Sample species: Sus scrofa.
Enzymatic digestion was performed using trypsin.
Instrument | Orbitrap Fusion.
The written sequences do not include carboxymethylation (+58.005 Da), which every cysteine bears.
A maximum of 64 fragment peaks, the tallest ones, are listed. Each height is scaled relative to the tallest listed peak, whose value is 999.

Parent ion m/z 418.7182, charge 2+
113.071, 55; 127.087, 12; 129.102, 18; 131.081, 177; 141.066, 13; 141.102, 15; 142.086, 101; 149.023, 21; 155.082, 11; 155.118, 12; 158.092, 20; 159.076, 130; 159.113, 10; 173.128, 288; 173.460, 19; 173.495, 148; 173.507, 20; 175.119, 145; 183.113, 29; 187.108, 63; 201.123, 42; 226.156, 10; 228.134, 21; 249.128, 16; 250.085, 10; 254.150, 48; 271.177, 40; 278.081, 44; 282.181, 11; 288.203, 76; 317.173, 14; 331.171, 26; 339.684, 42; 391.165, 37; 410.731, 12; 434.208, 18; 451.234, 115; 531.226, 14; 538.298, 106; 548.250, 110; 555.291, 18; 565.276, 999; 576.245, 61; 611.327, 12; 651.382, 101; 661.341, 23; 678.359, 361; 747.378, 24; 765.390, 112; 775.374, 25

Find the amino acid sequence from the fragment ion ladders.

Neutral mass 835.422 Da (precursor m/z 418.7182, 2+).

y series, C-terminal residue first, counted from water plus a proton (19.018):
y1 175.119: +156.101 = R
y2 288.203: +113.084 = L/I
y3 451.234: +163.031 = M(+31.99)
y4 565.276: +114.042 = N
y5 678.359: +113.083 = L/I
y6 765.390: +87.031 = S
The last y ion falls 71.04 short of MH+, which corresponds to A

Answer: the peptide is ASINM[+31.9898]LR, with calculated mass 835.422 Da. The mass differences alone cannot distinguish L from I.

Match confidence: fairly high, 90%
Peak assignments:
131.081,a2
141.066,b2-18
158.092,y1-17
159.076,b2
173.128,int. SI-28
175.119,y1
183.113,int. SI-18
201.123,int. SI
228.134,int. IN
250.085,int. NM[+31.9898]-28
254.150,b3-18
271.177,y2-17
278.081,int. NM[+31.9898]
288.203,y2
331.171,y5-17^2
339.684,y5^2
391.165,int. INM[+31.9898]
434.208,y3-17
451.234,y3
531.226,b5-18
548.250,y4-17
565.276,y4
678.359,y5
747.378,y6-18
765.390,y6